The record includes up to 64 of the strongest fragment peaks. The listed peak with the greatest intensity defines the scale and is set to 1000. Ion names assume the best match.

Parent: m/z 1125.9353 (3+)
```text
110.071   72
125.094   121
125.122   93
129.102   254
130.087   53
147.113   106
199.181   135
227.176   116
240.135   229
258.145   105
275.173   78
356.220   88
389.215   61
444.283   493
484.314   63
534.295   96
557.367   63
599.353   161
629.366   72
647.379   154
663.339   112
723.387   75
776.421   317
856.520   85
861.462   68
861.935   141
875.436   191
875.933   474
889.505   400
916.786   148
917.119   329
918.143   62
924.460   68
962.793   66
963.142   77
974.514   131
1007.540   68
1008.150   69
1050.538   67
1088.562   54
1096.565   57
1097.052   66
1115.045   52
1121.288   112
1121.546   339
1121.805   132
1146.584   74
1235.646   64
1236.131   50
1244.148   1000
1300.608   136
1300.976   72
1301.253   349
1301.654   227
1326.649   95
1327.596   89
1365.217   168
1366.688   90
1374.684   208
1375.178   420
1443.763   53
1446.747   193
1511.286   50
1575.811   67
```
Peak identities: y1+ +K at 147.113; y4+ +PSL at 444.283; y5+ +L at 557.367; y8+ +GEI at 856.520; y17++ at 974.514; y22++ at 1244.148; y24++ +EI at 1365.217; y25++ +Y at 1446.747; y27+++ +EK at 1050.538; b2+ +II at 227.176; b3+ +E at 356.220; b4+ +K at 484.314; b5+ +Y at 647.379; b6+ +E at 776.421; b7+ +I at 889.505; y1-H2O+ at 129.102; y1-NH3+ at 130.087; y22-NH3++ at 1235.646; b5-H2O+ at 629.366; a2+ at 199.181; int(IEKY) at 534.295
Top hit: IIEKYEIPVVEDNPYGELRFDGEILPSLK
Match confidence: 90%
PTMs: none; Molecular formula: C156H243N35O48; Calculated monoisotopic mass: 3374.7650 Da; Matched intensity: 42%; Bond coverage: 11 of 28; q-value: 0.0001; Protein match: Aminotransferase (Subgroup I) (MMP0096, Q6M122); Species: Methanococcus maripaludis; Neutral mass: 3374.784 Da; Residues the ladder does not order: P8-D12, N13-D21, G22-I24, P26-L28

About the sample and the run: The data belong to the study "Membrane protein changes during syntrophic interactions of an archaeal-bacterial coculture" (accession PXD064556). The study's record names Nitratidesulfovibrio vulgaris str. Hildenborough and Methanococcus maripaludis S2. The sample: treatment: monoculture; material: whole cells; medium: CCMA medium, anaerobic, 37 °C; time: stationary phase. Digestion: trypsin. Instrument and fragmentation method: Orbitrap Exploris 480, HCD.